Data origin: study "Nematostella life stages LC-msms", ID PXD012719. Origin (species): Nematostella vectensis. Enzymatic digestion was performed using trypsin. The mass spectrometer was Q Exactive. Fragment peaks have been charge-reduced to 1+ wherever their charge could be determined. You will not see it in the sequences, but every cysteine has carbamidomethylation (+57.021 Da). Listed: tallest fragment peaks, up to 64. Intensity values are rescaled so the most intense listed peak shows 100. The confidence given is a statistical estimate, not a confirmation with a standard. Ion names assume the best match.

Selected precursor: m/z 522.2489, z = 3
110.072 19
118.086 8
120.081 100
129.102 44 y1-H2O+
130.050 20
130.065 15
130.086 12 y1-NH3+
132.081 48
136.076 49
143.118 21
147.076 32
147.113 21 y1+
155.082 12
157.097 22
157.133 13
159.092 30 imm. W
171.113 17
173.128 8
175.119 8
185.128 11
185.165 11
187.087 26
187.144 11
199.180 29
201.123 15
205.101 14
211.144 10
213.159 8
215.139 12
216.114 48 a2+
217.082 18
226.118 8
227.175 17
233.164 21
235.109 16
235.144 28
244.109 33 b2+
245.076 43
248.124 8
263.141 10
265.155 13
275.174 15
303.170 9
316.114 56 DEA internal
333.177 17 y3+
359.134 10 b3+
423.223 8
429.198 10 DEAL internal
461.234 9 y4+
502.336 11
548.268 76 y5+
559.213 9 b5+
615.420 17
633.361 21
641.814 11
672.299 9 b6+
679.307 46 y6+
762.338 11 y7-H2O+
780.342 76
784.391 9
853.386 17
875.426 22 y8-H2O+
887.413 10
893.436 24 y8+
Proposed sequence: GWDEALLTMSQGEK (99%)
Modifications: none
Chemical formula: C67H105N17O24S
Theoretical neutral mass: 1563.7239 Da
Precursor neutral mass: 1563.725 Da
Residues the ladder does not order: G1-W2, E4-A5, L7-T8, G12-E13